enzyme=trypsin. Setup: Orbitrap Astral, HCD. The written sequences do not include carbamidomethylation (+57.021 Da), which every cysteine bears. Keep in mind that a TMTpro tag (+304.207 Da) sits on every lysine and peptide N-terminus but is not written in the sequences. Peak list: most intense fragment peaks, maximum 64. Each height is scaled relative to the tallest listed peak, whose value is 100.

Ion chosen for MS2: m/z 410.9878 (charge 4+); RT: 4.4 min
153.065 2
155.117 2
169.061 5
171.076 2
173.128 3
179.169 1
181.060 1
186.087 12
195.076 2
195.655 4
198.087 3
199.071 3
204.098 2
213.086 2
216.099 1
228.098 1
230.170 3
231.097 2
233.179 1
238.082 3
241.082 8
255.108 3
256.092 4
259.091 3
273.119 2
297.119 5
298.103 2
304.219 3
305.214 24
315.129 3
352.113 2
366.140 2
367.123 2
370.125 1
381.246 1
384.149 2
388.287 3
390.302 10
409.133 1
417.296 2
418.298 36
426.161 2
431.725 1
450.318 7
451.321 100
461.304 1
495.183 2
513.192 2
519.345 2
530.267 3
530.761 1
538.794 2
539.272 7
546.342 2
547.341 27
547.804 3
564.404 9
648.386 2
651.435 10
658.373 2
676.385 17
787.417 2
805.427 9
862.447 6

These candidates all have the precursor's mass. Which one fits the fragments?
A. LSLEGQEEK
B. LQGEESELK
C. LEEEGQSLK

The answer is C.

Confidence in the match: 0.99
Matched peaks:
y1	451.321
b1	418.298
b2	547.341
cleaved tag	305.214
b3	676.385
int GQ	186.087
a1	390.302
y3	651.435
y2	564.404
b4	805.427
int EE-H2O	241.082
b5	862.447
int EGQ-H2O	297.119
int GQS-H2O	255.108
int EE	259.091
y7 2+	547.804
int QS-H2O	198.087
int EGQ	315.129
int GQS	273.119
b3-H2O	658.373
a2	519.345
a3	648.386
y7-H2O 2+	538.794
b4-H2O	787.417
int EE-CO	231.097
y4-H2O 2+	381.246
int QS	216.099